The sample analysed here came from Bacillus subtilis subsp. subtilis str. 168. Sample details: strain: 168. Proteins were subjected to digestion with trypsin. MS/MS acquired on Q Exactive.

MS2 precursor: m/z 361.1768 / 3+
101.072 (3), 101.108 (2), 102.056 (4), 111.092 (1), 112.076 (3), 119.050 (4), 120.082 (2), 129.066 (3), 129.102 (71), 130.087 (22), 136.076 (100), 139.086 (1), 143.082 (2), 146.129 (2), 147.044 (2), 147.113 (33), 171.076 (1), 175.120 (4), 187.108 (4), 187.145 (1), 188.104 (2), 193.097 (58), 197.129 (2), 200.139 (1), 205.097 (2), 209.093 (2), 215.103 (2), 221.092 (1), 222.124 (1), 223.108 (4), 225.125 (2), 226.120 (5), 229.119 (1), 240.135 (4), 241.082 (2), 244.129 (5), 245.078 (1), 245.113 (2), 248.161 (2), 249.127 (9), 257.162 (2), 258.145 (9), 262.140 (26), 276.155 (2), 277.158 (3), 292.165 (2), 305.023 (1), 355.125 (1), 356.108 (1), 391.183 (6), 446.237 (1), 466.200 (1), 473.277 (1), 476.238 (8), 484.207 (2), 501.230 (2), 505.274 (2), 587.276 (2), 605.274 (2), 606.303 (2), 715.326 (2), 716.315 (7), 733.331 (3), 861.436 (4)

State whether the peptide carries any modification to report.
No reportable modification.

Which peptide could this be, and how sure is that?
{"GYKQEDVDK": "99%"}

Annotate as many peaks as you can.
m/z 147.113: y1
m/z 262.140: y2
m/z 476.238: y4
m/z 605.274: y5
m/z 733.331: y6
m/z 861.436: y7
m/z 221.092: b2
m/z 129.102: y1-H2O
m/z 130.087: y1-NH3
m/z 244.129: y2-H2O
m/z 245.113: y2-NH3
m/z 587.276: y5-H2O
m/z 715.326: y6-H2O
m/z 716.315: y6-NH3
m/z 193.097: a2
m/z 187.108: internal DV-CO
m/z 215.103: internal DV
m/z 245.078: internal ED
m/z 257.162: internal KQ
m/z 292.165: internal YK
m/z 501.230: internal KQED
m/z 101.072: immonium Q
m/z 101.108: immonium K
m/z 102.056: immonium E
m/z 136.076: immonium Y

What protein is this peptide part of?
Cell cycle protein GpsB (gpsB, P0CI74), residues 24 to 32.

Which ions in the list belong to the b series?
b2.